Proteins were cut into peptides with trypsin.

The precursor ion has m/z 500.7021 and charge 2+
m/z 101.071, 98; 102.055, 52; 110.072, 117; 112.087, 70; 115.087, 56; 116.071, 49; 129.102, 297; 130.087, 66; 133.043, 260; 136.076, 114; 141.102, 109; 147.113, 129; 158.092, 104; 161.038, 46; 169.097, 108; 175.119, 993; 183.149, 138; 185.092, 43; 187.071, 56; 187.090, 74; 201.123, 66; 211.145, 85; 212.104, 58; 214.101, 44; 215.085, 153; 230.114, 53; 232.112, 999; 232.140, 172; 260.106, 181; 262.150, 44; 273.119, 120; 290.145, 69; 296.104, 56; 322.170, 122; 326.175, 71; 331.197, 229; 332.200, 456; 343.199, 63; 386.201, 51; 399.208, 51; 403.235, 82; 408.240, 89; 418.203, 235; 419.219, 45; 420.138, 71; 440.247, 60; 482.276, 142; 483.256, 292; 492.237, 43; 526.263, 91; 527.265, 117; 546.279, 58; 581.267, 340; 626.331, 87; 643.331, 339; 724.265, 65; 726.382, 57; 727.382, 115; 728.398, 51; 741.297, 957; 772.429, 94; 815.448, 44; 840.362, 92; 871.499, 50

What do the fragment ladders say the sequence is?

Given a precursor m/z of 500.7021 and a charge of 2+, the neutral mass equals 999.390 Da.

y series | from C-terminus | start H2O + H+ (19.018):
y1 175.119: +156.101 = R
y2 232.140: +57.021 = G
y ion 418.203: +186.063 = perhaps W, or A + D, or E + G (order unknown)
y ion 581.267: +163.064 = Y
y ion 741.297: +160.030 = C(+57.02)
y ion 840.362: +99.065 = V
Going from the last y ion to the whole peptide (MH+): 160.03 = C(+57.02)

We read the b series from the N-terminus, starting from a proton (1.007):
b2 260.106: +259.099 = perhaps C(+57.02) + V, or M + Q (order unknown)
b3 420.138: +160.032 = C(+57.02)

Reading, N- to C-terminus: C[Carbamidomethyl]VC[Carbamidomethyl]Y<gap 186.063>GR (unresolved stretches are given as masses).

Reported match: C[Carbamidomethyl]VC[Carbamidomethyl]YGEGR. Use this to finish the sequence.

186.063 = GE (calculated 186.064)
The whole peptide comes to 999.390 Da, against 999.390 measured.

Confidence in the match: 0.99
Ion assignments: immonium E at 102.055, immonium R-NH3 at 112.087, a1 at 133.043, immonium Y at 136.076, y1-NH3 at 158.092, y1 at 175.119, internal GE at 187.071, a2 at 232.112, y2 at 232.140, b2 at 260.106, y4 at 418.203, b3 at 420.138, y5 at 581.267, y6-NH3 at 724.265, y6 at 741.297, y7 at 840.362